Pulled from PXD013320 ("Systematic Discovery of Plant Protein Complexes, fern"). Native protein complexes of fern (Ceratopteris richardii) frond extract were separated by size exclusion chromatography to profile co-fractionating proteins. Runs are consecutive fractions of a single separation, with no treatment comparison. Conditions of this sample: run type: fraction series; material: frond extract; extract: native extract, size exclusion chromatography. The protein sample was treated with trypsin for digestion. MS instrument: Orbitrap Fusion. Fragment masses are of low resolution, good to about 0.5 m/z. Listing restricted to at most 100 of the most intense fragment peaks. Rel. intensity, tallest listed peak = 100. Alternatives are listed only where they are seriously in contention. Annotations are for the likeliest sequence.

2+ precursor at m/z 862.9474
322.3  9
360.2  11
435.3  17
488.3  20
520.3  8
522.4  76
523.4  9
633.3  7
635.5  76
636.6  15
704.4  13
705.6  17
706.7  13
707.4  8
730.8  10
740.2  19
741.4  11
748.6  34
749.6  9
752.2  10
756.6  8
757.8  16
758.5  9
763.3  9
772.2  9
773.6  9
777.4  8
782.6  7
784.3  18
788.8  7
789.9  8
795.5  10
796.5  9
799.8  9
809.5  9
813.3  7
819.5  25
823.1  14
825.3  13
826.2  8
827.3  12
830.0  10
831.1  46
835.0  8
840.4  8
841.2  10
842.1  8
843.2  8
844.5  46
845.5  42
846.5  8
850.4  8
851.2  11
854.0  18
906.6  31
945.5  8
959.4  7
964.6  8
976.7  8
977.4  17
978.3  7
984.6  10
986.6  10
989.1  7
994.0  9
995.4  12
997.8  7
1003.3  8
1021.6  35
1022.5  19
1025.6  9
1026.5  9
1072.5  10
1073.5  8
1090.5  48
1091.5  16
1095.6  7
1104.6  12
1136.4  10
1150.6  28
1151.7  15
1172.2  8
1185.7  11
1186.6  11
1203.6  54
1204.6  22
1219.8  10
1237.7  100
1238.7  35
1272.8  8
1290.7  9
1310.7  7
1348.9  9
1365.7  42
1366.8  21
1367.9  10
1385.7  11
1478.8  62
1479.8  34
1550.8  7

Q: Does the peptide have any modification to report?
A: Yes. On the peptide: oxidation on M2.

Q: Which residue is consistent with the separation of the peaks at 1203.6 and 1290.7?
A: Measured gap 87.1 versus residue mass 87.0: a match to serine (S).

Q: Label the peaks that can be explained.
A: 322.3: y2+, 435.3: y3+, 522.4: y4+, 635.5: y5+, 748.6: y6+, 906.6: y8+, 1021.6: y9+, 1150.6: y10+, 1237.7: y11+, 1365.7: y12+, 1478.8: y13+, 740.2: y13++, 360.2: b3+, 488.3: b4+, 704.4: b6+, 977.4: b9+, 1090.5: b10+, 1203.6: b11+, 1290.7: b12+, 1550.8: b14+, 959.4: b9-H2O+, 1072.5: b10-H2O+, 1185.7: b11-H2O+, 1385.7: b13-H2O+, 819.5: y7+ or b7+, 854.0: p-H2O++, 523.4: y4+ iso1, 636.6: y5+ iso1, 749.6: y6+ iso1, 978.3: b9+ iso1, 1022.5: y9+ iso1, 1091.5: b10+ iso1, 1151.7: y10+ iso1, 1204.6: b11+ iso1, 1238.7: y11+ iso1, 1366.8: y12+ iso1, 1479.8: y13+ iso1

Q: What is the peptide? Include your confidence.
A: VM(+15.99)IQSEDSAILSLFR
Estimated confidence: 0.99

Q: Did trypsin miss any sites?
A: Missed sites: 0.

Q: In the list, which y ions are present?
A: y2, y3, y4, y5, y6, y8, y9, y10, y11, y12 and y13.